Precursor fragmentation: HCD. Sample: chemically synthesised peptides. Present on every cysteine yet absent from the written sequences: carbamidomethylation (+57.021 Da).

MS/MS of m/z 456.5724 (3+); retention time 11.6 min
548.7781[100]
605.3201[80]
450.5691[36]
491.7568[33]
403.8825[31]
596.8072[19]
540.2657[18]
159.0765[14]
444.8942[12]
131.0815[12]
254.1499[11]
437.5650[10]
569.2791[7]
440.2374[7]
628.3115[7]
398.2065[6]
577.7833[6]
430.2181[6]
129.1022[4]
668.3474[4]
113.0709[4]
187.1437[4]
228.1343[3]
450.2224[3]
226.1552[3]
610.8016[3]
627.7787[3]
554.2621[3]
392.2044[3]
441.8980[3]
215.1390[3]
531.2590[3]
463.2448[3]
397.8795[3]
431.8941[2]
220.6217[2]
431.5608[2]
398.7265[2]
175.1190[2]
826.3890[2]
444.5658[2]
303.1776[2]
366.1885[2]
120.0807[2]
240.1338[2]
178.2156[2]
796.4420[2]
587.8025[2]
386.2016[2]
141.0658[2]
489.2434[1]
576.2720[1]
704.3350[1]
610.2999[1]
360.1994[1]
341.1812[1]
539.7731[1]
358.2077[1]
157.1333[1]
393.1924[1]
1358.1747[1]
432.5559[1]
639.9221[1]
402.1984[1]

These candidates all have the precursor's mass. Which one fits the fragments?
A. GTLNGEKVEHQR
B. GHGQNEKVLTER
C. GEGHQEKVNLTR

It's A: GTLNGEKVEHQR.

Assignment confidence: confident
Labelled peaks: 131.0815 = a2, 141.0658 = b2-H2O, 159.0765 = b2, 175.1190 = y1, 187.1437 = TL-CO internal, 215.1390 = TL internal, 220.6217 = y3^2, 228.1343 = LN internal, 254.1499 = b3-H2O, 303.1776 = y2, 358.2077 = a4, 366.1885 = y9^3, 386.2016 = b4, 398.7265 = y6^2, 403.8825 = y10^3, 437.5650 = y11^3, 440.2374 = y3, 450.5691 = precursor-H2O^3, 463.2448 = y7^2, 491.7568 = y8^2, 539.7731 = y9-H2O^2, 540.2657 = y9-NH3^2, 548.7781 = y9^2, 554.2621 = b6-H2O, 569.2791 = y4, 596.8072 = y10-NH3^2, 605.3201 = y10^2, 668.3474 = y5, 796.4420 = y6